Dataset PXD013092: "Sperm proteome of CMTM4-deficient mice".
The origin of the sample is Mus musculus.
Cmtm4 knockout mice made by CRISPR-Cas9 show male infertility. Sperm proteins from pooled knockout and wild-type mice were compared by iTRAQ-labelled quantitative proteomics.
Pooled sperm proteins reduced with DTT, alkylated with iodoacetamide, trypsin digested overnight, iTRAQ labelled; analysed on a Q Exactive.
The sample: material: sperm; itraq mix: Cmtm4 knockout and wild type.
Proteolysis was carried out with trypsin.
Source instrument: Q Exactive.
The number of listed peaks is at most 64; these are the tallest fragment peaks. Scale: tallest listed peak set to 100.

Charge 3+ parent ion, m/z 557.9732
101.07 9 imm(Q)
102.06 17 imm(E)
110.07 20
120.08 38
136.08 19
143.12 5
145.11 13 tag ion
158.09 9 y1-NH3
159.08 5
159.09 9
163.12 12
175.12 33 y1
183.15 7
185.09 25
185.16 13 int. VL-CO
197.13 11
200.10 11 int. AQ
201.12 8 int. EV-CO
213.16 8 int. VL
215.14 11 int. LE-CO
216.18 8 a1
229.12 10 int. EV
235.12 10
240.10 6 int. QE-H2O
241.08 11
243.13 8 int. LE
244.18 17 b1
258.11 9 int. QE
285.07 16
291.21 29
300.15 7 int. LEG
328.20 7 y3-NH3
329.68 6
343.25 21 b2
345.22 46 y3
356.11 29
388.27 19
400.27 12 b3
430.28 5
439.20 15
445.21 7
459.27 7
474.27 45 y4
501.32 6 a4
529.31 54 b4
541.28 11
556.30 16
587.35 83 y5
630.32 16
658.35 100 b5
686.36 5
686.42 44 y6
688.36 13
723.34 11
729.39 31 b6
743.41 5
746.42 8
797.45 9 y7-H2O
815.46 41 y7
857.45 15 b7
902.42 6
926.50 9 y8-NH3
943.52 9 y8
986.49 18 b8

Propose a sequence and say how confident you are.
- (+144.10)-VVGEEAQEVLEGLR - confident

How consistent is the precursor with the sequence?
Using the theoretical m/z of 557.9726, one obtains an error of +1.0 ppm.

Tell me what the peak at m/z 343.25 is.
That peak, m/z 343.25, is b2: the first 2 residues (VV), charge 1+.

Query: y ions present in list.
y1, y3, y4, y5, y6, y7 and y8.